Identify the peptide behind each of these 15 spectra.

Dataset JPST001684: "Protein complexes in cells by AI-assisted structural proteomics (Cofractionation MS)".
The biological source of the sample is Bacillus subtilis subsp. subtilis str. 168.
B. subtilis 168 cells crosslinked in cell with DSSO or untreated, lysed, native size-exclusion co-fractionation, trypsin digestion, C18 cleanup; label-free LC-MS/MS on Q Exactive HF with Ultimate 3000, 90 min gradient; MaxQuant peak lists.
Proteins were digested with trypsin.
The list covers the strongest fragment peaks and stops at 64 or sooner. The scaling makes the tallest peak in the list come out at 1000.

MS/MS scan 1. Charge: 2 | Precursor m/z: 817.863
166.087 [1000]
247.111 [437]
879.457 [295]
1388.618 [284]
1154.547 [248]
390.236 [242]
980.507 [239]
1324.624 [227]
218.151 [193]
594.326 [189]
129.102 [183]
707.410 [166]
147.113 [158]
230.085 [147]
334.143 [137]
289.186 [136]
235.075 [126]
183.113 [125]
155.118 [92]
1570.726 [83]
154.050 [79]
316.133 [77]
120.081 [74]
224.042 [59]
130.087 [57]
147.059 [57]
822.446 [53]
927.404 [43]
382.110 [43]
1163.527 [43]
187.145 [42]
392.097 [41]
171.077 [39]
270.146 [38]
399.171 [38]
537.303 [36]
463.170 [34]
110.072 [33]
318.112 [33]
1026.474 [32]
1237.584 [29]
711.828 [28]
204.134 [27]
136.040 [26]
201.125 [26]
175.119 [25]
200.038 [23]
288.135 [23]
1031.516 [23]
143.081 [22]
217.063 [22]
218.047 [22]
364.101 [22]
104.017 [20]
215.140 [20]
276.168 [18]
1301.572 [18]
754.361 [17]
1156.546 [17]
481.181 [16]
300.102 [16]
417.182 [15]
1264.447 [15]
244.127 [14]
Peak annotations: y1 = 147.113; y2 = 218.151; y3 = 289.186; y4 = 390.236; y5 = 537.303; y6 = 594.326; y7 = 707.410; y9 = 879.457; y10 = 980.507; y11 = 1154.547; y13 = 1388.618; b2 = 247.111; b3 = 334.143; b4 = 481.181; y1-H2O = 129.102; y1-NH3 = 130.087; y2-NH3 = 201.125; y12-CH4SO = 1237.584; y13-CH4SO = 1324.624; b2-CH4SO = 183.113; b3-CH4SO = 270.146; b3-H2O = 316.133; b4-CH4SO = 417.182; b4-H2O = 463.170; AA internal = 143.081; M[+15.9949]S-H2O internal = 217.063; M[+15.9949]S internal = 235.075; TAA internal = 244.127; M[+15.9949]SM[+15.9949]-H2O internal = 364.101; M[+15.9949]SM[+15.9949] internal = 382.110; imm. F = 120.081
Hits:
#1 VM[+15.9949]SM[+15.9949]C[+71.0371]TGDLGFTAAK (0.90)

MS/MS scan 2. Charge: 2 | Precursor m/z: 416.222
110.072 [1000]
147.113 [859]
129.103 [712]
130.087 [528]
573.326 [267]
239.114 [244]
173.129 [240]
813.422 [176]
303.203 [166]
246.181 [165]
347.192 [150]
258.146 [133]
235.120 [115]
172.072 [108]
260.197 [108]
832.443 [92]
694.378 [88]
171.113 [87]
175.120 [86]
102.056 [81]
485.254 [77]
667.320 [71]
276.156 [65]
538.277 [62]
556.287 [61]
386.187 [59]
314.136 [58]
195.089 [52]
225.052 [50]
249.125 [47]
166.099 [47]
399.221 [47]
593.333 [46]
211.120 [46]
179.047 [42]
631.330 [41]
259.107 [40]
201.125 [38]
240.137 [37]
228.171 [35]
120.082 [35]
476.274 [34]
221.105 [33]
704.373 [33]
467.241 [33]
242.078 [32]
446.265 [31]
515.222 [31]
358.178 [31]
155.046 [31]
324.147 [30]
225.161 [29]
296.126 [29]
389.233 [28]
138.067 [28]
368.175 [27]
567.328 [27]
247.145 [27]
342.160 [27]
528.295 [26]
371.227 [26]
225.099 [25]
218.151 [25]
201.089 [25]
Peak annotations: y1 = 147.113; y2 = 276.156; y3 = 347.192; y4 = 446.265; y5 = 593.333; y6 = 694.378; b2 = 239.114; b3 = 386.187; b4 = 485.254; b5 = 556.287; y1-H2O = 129.103; y1-NH3 = 130.087; y2-H2O = 258.146; b2-H2O = 221.105; b3-H2O = 368.175; b4-H2O = 467.241; b5-H2O = 538.277; b6-H2O = 667.320; a2 = 211.120; a5 = 528.295; VA internal = 171.113; AE internal = 201.089; FV internal = 247.145; TF internal = 249.125; imm. E = 102.056; imm. H = 110.072; imm. F = 120.082
Hits:
#1 HTFVAEK (0.99)

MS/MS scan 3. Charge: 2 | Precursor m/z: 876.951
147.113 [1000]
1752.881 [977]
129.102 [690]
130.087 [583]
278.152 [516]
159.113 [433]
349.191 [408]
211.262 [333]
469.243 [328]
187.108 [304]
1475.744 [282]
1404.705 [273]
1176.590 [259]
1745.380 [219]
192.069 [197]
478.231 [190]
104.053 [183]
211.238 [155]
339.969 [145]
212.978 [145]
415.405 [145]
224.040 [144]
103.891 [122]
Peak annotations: y1 = 147.113; y2 = 278.152; y3 = 349.191; y4 = 478.231; b2 = 187.108; b11 = 1176.590; b13 = 1404.705; b14 = 1475.744; y1-H2O = 129.102; y1-NH3 = 130.087; b5-H2O = 469.243; a2 = 159.113; p = 1752.881; imm. M = 104.053
Hits:
#1 SVQTAVGDRYVVEAMK (0.90)

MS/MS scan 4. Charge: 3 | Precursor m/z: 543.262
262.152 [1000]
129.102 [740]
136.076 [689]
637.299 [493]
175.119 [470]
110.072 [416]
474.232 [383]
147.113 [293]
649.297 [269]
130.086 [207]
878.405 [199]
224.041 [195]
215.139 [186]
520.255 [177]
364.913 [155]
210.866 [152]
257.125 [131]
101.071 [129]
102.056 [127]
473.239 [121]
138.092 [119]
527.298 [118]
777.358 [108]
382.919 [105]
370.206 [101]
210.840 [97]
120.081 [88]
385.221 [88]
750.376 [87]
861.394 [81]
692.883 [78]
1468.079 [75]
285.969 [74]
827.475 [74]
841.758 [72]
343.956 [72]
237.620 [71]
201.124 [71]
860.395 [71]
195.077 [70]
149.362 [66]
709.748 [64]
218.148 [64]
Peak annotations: y1 = 175.119; y2 = 262.152; y4 = 474.232; y4^2+ = 237.620; y5 = 637.299; y6 = 750.376; b4 = 520.255; b5 = 649.297; b6 = 777.358; b7 = 878.405; b7-H2O = 860.395; TI internal = 215.139; imm. Q = 101.071; imm. E = 102.056; imm. Y = 136.076
Hits:
#1 REYAEQTIYPDSR (0.99)

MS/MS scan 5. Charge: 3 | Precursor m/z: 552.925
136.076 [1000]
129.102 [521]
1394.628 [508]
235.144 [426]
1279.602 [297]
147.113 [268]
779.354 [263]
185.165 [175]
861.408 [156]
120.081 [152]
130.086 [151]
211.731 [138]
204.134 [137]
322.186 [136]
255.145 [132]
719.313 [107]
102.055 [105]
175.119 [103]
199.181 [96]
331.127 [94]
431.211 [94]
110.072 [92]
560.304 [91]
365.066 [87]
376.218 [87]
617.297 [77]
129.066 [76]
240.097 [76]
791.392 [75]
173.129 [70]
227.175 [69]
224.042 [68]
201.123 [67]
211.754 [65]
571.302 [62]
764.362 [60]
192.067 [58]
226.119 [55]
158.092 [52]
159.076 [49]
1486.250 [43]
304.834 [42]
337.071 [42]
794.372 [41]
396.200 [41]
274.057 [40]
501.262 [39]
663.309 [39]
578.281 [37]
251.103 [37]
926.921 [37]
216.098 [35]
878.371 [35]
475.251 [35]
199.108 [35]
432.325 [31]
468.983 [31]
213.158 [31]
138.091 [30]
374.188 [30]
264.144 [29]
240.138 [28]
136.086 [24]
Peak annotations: y1 = 175.119; y6 = 617.297; y9^2+ = 501.262; y11 = 1279.602; y12 = 1394.628; y13^2+ = 779.354; y1-NH3 = 158.092; y2-NH3 = 255.145; a2 = 235.144; imm. Y = 136.076
Hits:
#1 VYDYDRLDSNGSPR (0.90)

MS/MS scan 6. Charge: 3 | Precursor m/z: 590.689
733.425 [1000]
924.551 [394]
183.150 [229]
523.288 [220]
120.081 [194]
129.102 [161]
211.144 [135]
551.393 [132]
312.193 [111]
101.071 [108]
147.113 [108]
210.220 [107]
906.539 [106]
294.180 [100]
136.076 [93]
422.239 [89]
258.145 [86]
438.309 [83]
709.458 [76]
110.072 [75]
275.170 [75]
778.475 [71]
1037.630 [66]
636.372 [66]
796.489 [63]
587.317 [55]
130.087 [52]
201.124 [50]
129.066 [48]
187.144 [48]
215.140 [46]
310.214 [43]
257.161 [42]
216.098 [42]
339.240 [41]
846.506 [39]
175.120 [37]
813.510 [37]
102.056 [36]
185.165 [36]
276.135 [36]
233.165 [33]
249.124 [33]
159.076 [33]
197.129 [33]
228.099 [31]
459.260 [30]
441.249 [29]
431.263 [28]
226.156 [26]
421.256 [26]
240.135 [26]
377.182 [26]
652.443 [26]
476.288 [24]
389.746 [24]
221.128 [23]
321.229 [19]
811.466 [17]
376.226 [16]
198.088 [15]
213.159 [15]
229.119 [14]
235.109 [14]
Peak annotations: y1 = 147.113; y2 = 275.170; y3 = 422.239; y4 = 523.288; y5 = 636.372; y6 = 733.425; y7 = 846.506; b2 = 226.156; b3 = 339.240; b4 = 438.309; b5 = 551.393; b6 = 652.443; b7 = 709.458; b8 = 796.489; b9 = 924.551; b10 = 1037.630; y1-H2O = 129.102; y1-NH3 = 130.087; y2-H2O = 257.161; y2-NH3 = 258.145; b3-H2O = 321.229; b4-NH3^2+ = 211.144; b8-H2O = 778.475; b8-H2O^2+ = 389.746; b9-H2O = 906.539; TG internal = 159.076; IV-CO internal = 185.165; IT-CO internal = 187.144; IT-H2O internal = 197.129; SQ-H2O internal = 198.088; IV internal = 213.159; IT internal = 215.140; SQ internal = 216.098; TF-CO internal = 221.128; TF internal = 249.124; FQ internal = 276.135; PIT-H2O internal = 294.180; PIV internal = 310.214; PIT internal = 312.193; TFQ internal = 377.182; PITF internal = 459.260; PITFQ internal = 587.317; imm. Q = 101.071; imm. F = 120.081
Hits:
#1 KPIVITGSQIPITFQK (0.99)

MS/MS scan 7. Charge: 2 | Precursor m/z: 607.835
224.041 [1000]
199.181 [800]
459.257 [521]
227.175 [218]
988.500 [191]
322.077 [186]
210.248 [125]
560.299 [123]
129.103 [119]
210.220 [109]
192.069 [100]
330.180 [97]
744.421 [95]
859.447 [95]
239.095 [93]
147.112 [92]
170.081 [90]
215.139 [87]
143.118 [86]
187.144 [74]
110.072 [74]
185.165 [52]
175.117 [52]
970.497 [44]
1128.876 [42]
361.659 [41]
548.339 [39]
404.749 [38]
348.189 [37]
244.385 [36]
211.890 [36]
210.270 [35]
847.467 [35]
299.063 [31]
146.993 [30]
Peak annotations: y1 = 147.112; y4 = 459.257; y5 = 560.299; y7 = 744.421; y8 = 859.447; y9 = 988.500; b2 = 227.175; y1-H2O = 129.103; y9-H2O = 970.497; a2 = 199.181; LT-CO internal = 187.144; LT internal = 215.139
Hits:
#1 LIEDALTPNTK (0.99)

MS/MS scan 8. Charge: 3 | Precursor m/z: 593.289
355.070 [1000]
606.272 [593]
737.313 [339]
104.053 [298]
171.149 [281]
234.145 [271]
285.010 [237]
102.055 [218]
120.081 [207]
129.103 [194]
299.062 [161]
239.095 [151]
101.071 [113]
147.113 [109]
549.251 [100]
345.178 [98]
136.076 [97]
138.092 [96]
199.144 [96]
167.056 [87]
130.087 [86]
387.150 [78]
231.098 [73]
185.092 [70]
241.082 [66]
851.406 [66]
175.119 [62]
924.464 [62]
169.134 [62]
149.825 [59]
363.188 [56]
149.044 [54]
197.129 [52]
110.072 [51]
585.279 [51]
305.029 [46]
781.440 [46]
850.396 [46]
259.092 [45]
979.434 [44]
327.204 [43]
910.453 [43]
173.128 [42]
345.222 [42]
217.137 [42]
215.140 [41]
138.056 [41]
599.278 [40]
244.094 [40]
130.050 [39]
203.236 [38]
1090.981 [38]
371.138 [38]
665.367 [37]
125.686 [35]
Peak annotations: y1 = 147.113; y2 = 234.145; y3 = 363.188; y5 = 549.251; y6 = 606.272; y7 = 737.313; y8 = 850.396; y9 = 979.434; b2 = 199.144; b3 = 327.204; y1-H2O = 129.103; y1-NH3 = 130.087; y3-H2O = 345.178; b8-H2O = 910.453; a2 = 171.149; GGE internal = 244.094; QEE internal = 387.150; imm. Q = 101.071; imm. E = 102.055; imm. M = 104.053
Hits:
#1 VVQEELTELMGGEESK (0.99)

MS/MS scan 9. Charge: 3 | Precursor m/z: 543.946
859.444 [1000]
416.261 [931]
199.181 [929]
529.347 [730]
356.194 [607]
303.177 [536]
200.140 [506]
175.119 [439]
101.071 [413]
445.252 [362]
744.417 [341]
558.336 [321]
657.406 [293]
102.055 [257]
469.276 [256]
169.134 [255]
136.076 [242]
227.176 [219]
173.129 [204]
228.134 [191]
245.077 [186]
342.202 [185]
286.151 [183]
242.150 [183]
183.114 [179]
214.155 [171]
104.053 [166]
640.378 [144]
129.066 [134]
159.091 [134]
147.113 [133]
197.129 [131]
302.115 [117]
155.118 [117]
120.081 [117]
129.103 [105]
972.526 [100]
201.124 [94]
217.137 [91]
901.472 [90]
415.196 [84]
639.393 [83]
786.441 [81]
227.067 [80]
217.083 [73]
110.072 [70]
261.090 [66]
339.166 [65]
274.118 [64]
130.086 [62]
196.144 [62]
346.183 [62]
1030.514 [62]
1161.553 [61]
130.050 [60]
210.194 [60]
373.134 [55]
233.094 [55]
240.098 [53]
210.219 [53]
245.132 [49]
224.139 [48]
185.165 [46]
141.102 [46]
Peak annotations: y1 = 175.119; y2 = 303.177; y3 = 416.261; y4 = 529.347; y5 = 657.406; y6 = 786.441; y7 = 901.472; y8 = 1030.514; y9 = 1161.553; b2 = 228.134; b3 = 356.194; b4 = 469.276; y2-NH3 = 286.151; y5-NH3 = 640.378; b3-NH3 = 339.166; a2 = 200.140; LI-CO internal = 199.181; LQ-CO internal = 214.155; ED-CO internal = 217.083; IM-CO internal = 217.137; ED-H2O internal = 227.067; LI internal = 227.176; ME-CO internal = 233.094; LQ internal = 242.150; ED internal = 245.077; IM internal = 245.132; ME internal = 261.090; DEQ internal = 373.134; imm. Q = 101.071; imm. E = 102.055; imm. M = 104.053
Hits:
#1 NLQIMEDEQLIQR (0.99)

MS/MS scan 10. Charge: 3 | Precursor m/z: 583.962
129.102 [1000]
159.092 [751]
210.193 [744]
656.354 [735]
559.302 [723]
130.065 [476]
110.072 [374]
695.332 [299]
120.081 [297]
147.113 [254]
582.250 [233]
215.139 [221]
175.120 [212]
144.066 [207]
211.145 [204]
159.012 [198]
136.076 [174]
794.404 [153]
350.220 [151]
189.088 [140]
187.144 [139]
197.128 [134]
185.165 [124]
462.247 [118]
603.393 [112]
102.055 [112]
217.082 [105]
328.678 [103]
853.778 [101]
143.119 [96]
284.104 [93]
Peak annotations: y1 = 175.120; y3 = 462.247; y4 = 559.302; y5 = 656.354; y5^2+ = 328.678; b2 = 217.082; b5 = 582.250; b6 = 695.332; b7 = 794.404; a2 = 189.088; VHI internal = 350.220; imm. E = 102.055; imm. H = 110.072; imm. W = 159.092
Hits:
#1 DTEVHIVWNPPWTR (0.99)

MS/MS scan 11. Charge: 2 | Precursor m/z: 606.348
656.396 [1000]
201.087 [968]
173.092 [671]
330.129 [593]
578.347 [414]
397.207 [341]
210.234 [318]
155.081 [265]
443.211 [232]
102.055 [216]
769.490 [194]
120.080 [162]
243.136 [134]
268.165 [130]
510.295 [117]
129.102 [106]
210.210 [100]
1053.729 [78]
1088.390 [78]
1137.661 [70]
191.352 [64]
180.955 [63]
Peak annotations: y6 = 656.396; y7 = 769.490; b2 = 201.087; b3 = 330.129; b4 = 443.211; y1-H2O = 129.102; a2 = 173.092; PG internal = 155.081; IPG internal = 268.165; PGIE internal = 397.207; PGIEL internal = 510.295; imm. E = 102.055
Hits:
#1 AEELIPGIELK (0.90)

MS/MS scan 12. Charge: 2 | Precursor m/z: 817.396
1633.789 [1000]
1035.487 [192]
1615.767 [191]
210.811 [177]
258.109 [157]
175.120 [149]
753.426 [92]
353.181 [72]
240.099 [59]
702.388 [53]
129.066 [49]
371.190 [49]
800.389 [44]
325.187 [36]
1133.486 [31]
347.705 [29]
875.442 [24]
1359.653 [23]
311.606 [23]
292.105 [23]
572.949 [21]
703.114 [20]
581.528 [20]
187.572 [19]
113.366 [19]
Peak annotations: y1 = 175.120; y5 = 702.388; y8 = 1035.487; b2 = 258.109; b3 = 371.190; y6-NH3 = 800.389; y9-NH3 = 1133.486; y11-NH3 = 1359.653; b2-H2O = 240.099; b3-H2O = 353.181; p = 1633.789
Hits:
#1 EQLLDSMDLERER (0.90)

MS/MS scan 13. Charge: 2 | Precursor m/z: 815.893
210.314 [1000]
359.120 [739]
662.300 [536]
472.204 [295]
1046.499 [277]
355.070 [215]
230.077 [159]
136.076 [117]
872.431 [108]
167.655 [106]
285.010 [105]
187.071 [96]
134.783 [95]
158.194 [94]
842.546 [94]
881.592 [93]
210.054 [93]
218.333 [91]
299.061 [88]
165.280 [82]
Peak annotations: y6 = 662.300; y8 = 872.431; y10 = 1046.499; b3 = 230.077; b4 = 359.120; b5 = 472.204; GE internal = 187.071
Hits:
#1 DGGEIISSPIPDSESK (0.90)

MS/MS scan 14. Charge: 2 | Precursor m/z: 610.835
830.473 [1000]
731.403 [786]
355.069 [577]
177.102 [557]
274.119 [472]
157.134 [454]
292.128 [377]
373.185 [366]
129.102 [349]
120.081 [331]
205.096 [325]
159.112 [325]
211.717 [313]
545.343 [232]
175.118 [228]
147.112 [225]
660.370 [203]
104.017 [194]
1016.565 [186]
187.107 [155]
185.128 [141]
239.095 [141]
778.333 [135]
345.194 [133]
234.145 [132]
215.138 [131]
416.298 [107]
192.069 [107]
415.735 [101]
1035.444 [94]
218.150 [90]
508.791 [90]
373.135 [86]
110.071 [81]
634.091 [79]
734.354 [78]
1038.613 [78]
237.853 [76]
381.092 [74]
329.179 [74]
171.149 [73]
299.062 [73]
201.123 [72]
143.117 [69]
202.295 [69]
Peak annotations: y1 = 147.112; y3 = 416.298; y4 = 545.343; y5 = 660.370; y6 = 731.403; y7 = 830.473; y7^2+ = 415.735; y9 = 1016.565; y9^2+ = 508.791; b2 = 205.096; b3 = 292.128; y1-H2O = 129.102; b3-H2O = 274.119; b4-H2O = 373.185; a2 = 177.102; SV-CO internal = 159.112; SV internal = 187.107; imm. F = 120.081
Hits:
#1 GFSVVADEIRK (0.99)

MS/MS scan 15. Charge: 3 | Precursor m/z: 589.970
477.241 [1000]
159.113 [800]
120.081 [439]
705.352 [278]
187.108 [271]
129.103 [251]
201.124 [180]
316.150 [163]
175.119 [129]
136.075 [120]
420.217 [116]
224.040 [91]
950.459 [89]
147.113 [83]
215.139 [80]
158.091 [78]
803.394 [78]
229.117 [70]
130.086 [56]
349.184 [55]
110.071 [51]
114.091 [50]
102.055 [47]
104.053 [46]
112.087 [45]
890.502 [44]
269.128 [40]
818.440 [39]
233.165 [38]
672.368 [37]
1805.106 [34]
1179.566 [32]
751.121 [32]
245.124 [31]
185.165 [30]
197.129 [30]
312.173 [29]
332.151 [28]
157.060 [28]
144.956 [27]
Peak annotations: y1 = 175.119; y3 = 349.184; y4 = 420.217; y5 = 477.241; y7 = 705.352; y8 = 818.440; b2 = 187.108; b3 = 316.150; b7 = 803.394; b8 = 950.459; y1-NH3 = 158.091; y2-NH3 = 245.124; y3-NH3 = 332.151; a2 = 159.113; VE-CO internal = 201.124; VE internal = 229.117; imm. E = 102.055; imm. M = 104.053; imm. R-NH3 = 112.087; imm. F = 120.081
Hits:
#1 SVEIKDMFIDIGASSR (0.99)